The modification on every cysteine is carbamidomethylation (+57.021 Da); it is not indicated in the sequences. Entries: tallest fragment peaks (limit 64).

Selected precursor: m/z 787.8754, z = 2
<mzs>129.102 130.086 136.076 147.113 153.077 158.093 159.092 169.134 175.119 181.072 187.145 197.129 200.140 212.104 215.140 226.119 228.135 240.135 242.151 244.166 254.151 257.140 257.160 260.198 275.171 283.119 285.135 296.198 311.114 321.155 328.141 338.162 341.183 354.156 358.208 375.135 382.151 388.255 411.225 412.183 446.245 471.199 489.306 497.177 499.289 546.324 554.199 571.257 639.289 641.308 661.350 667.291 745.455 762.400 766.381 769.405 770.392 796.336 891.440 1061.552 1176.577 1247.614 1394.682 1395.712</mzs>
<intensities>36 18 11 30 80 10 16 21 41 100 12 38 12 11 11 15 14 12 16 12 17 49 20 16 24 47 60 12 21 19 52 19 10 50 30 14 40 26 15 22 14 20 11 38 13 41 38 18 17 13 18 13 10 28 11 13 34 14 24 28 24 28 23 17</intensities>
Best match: [Carbamyl]-HFADGLETDGTLQK (prob. 0.99)
Elemental formula: C67H103N19O25; Monoisotopic mass: 1573.7373 Da; Mass error: -0.6 ppm; Protein: Kinetochore-associated protein DSN1 homolog (DSN1, Q9H410); Location: 177-190; Neutral mass: 1573.736 Da; Order taken from the database: G5-L6
Annotated peaks:
147.113: y1
275.171: y2
388.255: y3
489.306: y4
546.324: y5
661.350: y6
762.400: y7
891.440: y8
1061.552: y10
1176.577: y11
1247.614: y12
1394.682: y13
181.072: b1
328.141: b2
129.102: y1-H2O
130.086: y1-NH3
257.160: y2-H2O
153.077: a1

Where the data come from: Origin (species): Homo sapiens. Recorded for this sample: clinical group: histologically normal; time: adult; material: monocytes; extract: basic reversed-phase peptide fractionation; method: basic reversed-phase fractionation, LTQ Orbitrap Elite; fraction: 23. Digestion: trypsin. Fragmented by HCD.